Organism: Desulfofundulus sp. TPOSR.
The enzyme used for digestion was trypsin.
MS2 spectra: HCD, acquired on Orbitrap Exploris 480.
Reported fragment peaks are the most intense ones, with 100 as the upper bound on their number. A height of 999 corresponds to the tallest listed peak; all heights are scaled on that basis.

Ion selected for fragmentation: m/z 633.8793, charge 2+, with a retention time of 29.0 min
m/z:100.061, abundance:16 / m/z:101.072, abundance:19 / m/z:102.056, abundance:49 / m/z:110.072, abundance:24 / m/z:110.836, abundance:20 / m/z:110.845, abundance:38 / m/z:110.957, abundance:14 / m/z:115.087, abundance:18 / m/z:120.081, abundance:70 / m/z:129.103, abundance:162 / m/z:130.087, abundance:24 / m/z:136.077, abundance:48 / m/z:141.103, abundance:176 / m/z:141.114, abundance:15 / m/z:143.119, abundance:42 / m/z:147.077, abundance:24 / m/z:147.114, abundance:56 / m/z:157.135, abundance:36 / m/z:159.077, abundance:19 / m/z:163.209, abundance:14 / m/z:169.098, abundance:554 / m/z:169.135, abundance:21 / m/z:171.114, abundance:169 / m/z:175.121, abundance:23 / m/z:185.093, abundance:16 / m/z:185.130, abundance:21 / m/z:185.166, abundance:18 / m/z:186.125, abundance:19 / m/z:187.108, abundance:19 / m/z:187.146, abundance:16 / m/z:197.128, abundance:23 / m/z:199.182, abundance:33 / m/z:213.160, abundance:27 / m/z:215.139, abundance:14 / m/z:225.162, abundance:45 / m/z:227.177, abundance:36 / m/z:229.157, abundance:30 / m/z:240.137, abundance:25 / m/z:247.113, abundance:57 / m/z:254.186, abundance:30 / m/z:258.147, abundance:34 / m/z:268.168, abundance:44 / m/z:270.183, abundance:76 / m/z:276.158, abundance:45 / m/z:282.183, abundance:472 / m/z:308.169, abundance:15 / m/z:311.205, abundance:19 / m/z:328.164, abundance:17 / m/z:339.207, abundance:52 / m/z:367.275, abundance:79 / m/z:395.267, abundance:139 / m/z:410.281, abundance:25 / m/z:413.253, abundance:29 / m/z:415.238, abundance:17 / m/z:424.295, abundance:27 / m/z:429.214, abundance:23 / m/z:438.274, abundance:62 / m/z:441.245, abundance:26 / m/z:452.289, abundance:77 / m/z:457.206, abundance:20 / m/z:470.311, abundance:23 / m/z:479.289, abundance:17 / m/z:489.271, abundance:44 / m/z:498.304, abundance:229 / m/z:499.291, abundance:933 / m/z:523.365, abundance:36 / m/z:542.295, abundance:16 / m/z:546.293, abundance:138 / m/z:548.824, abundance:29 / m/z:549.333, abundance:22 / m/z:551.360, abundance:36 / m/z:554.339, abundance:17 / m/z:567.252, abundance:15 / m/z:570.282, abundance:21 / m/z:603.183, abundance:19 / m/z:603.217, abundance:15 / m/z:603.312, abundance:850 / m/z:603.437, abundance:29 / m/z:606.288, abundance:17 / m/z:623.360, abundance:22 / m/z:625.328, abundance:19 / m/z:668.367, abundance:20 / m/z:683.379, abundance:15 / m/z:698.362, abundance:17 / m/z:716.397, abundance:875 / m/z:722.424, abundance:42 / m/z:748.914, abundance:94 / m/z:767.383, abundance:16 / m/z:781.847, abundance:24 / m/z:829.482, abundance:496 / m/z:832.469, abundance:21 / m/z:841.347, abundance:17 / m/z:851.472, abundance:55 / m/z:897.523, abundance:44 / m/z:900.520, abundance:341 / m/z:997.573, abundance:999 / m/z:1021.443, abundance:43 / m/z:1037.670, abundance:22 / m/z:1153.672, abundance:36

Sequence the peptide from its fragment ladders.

For the precursor at m/z 633.8793 in charge state 2+, the neutral mass is 1265.744 Da.

Beginning at water plus a proton (19.018), read the y ions from the C-terminus:
y1 147.114: +128.096 = K
y2 276.158: +129.044 = E
y ion 489.271: +213.113 = a gap consistent with G + R, or N + V
y ion 546.293: +57.022 = G
y ion 603.312: +57.019 = G
y ion 716.397: +113.085 = L/I
y ion 829.482: +113.085 = L/I
y ion 900.520: +71.038 = A
y ion 997.573: +97.053 = P
y ion 1153.672: +156.099 = a gap consistent with R, or G + V
Difference between MH+ and the last y ion: 113.08 = L/I

From a start of one proton (1.007), the b ions read from the N-terminal end:
b2 171.114: +170.107 = a gap consistent with A + V, or G + L/I
b3 270.183: +99.069 = V
b5 438.274: +168.091 = a gap consistent with A + P
b6 551.360: +113.086 = L/I

b 171.114 plus y 1153.672 differs from the neutral mass plus two protons by 57.03 = G

These steps get as far as LGVPALLGG{213.113}EK, leaving the gaps open. Read L as L or I.

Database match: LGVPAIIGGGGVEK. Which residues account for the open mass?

213.113 Da is GGV, whose residues add up to 213.111.
The whole peptide comes to 1265.734 Da, against 1265.744 measured.

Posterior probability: 0.99
Marked peaks:
y(1)+ 147.114
y(2)+ 276.158
y(5)+ 489.271
y(6)+ 546.293
y(7)+ 603.312
y(8)+ 716.397
y(9)+ 829.482
y(10)+ 900.520
y(11)+ 997.573
y(11)++ 499.291
y(12)++ 548.824
y(13)+ 1153.672
b(2)+ 171.114
b(3)+ 270.183
b(5)+ 438.274
b(6)+ 551.360
y(1)-H2O+ 129.103
y(1)-NH3+ 130.087
y(2)-H2O+ 258.147
a(2)+ 143.119
a(5)+ 410.281
a(6)+ 523.365
internal-PA-CO 141.103
internal-AI-CO 157.135
internal-PA 169.098
internal-VP-CO 169.135
internal-AI 185.130
internal-VP 197.128
internal-II-CO 199.182
internal-II 227.177
internal-VPA 268.168
internal-PAI 282.183
internal-PAII 395.267
internal-PAIIG 452.289
imm E 102.056